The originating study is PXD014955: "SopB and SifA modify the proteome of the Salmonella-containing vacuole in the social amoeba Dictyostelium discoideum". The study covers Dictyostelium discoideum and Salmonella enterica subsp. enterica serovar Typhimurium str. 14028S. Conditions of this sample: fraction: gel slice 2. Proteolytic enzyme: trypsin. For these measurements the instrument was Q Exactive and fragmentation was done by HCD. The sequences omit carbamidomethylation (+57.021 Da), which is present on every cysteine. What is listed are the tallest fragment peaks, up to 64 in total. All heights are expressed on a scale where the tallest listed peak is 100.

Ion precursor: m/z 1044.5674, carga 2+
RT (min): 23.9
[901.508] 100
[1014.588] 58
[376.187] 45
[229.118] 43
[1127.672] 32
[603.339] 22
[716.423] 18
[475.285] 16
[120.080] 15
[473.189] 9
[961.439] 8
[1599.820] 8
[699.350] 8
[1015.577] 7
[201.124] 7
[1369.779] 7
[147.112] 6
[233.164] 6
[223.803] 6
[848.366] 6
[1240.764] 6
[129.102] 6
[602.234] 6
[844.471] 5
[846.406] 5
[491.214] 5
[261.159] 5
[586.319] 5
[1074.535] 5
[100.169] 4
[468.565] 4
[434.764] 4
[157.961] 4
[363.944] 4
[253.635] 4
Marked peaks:
147.112	y1 +K
475.285	y4 +NTL
603.339	y5 +Q
716.423	y6 +I
844.471	y7 +Q
901.508	y8 +G
1014.588	y9 +L
1127.672	y10 +L
1240.764	y11 +L
1369.779	y12 +E
1599.820	y14 +DD
229.118	b2 +VE
376.187	b3 +F
848.366	b7
961.439	b8 +L
1074.535	b9 +L
129.102	y1-H2O
586.319	y5-NH3
201.124	a2
233.164	int. FI-CO
261.159	int. FI
473.189	int. IDDE
491.214	int. FIDD
120.080	Imm-F
Peptide call: VEFIDDELLLGQIQNTLK
Estimated probability: 0.99
PTMs: none | Matched intensity: 89% | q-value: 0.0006 | From protein: Talin-A (talA, P0CE95) | Location: 621-638 | Organism: Dictyostelium discoideum | Measured neutral mass: 2087.120 Da | Residues whose order the peaks leave open: V1-E2, N15-L17